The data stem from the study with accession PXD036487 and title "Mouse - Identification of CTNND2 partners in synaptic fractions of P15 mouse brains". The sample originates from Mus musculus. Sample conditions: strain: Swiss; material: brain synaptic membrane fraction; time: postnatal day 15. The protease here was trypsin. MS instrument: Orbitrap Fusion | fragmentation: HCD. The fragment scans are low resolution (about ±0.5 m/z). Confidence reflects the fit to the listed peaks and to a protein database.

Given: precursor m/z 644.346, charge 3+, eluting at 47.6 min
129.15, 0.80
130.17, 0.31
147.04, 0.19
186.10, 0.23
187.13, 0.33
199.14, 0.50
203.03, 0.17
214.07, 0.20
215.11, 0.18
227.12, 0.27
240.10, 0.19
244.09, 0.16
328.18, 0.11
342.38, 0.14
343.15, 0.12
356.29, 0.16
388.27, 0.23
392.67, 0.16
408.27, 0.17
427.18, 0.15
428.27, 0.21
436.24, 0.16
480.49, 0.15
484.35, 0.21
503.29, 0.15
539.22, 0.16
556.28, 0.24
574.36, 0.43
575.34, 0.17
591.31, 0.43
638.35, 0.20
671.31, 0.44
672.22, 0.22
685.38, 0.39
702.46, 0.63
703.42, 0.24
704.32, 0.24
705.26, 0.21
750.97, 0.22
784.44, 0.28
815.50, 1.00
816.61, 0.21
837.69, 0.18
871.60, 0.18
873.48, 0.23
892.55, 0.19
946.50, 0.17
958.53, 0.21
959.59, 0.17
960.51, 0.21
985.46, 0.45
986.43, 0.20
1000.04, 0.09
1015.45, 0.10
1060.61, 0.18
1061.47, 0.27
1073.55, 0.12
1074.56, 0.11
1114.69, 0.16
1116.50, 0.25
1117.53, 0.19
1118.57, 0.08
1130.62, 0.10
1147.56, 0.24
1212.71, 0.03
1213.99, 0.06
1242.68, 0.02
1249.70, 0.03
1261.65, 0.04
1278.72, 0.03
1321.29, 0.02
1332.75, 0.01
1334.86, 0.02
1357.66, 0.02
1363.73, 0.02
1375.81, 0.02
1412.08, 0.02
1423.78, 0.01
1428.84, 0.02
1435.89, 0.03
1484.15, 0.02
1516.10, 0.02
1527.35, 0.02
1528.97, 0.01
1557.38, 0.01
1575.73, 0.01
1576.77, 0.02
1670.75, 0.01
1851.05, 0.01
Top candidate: KQVDEALSNMIQADKIK (confidence 99%)
Explained intensity: 56% | Backbone bonds with an ion: 11 of 16 | Protein: Janus kinase and microtubule interacting protein 2 (Jakmip2, D3YXK0) | Species: Mus musculus | Order not shown by the fragments: K1-V3, D4-A6, K15-I16
Ions assigned: 129.15 b_2++ or y_1-H2O | 147.04 y_1 | 240.10 b_2-NH3 | 328.18 a_3 | 356.29 b_3 | 388.27 y_3 | 392.67 b_7++ | 408.27 y_7++ | 427.18 b_8-H2O++ | 436.24 b_8++ | 484.35 b_9-H2O++ | 503.29 y_4 | 556.28 y_5-H2O | 574.36 y_5 | 575.34 y_5 isotope | 638.35 p-H2O+++ | 671.31 b_6 | 672.22 b_6 isotope | 685.38 y_6-NH3 | 702.46 y_6 | 703.42 y_6 isotope | 784.44 b_7 | 815.50 y_7 | 816.61 y_7 isotope | 946.50 y_8 | 985.46 b_9 | 986.43 b_9 isotope | 1060.61 y_9 | 1116.50 b_10 | 1117.53 b_10 isotope | 1147.56 y_10 | 1212.71 b_11-NH3 | 1242.68 y_11-H2O | 1357.66 b_12 | 1428.84 b_13 | 1575.73 y_14 | 1576.77 y_14 isotope